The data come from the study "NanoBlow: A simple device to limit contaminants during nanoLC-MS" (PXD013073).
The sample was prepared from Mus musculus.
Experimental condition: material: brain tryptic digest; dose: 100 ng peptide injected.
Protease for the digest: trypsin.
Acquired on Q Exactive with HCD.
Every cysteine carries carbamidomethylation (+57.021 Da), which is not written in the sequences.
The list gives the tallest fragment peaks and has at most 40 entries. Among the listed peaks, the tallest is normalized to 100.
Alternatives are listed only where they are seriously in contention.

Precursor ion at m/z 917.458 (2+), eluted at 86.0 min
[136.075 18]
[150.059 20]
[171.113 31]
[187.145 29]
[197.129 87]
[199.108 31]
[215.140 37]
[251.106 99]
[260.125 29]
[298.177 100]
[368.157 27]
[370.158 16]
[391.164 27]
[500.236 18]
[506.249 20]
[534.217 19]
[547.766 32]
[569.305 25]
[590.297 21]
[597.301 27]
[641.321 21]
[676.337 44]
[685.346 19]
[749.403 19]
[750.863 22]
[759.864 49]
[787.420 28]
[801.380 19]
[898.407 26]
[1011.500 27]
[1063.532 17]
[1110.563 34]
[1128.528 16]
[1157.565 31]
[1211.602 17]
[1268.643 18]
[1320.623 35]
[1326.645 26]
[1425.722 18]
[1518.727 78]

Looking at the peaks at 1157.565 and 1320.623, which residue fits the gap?
The gap equals 163.058 and corresponds to tyrosine (Y), which has a residue mass of 163.063.

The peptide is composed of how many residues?
17 residues in total.

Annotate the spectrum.
150.059 = y1, 251.106 = y2, 1157.565 = y11, 1320.623 = y12, 1518.727 = y14, 759.864 = y14++, 215.140 = b2, 1425.722 = b13, 391.164 = y4-H2O, 750.863 = y14-H2O++, 801.380 = y15-H2O++, 197.129 = b2-H2O, 298.177 = b3-H2O, 187.145 = a2, 171.113 = internal TP-CO, 199.108 = internal TP, 260.125 = internal SAT, 534.217 = internal PTYGD, 136.075 = immonium Y

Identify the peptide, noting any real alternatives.
LTTPTYGDLNHLVSATM (prob. 0.99)

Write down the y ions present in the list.
y1, y2, y11, y12 and y14.

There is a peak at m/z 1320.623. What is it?
m/z 1320.623 is assigned as y12, that is, the last 12 residues (YGDLNHLVSATM), charge 1+.

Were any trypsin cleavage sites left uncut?
None.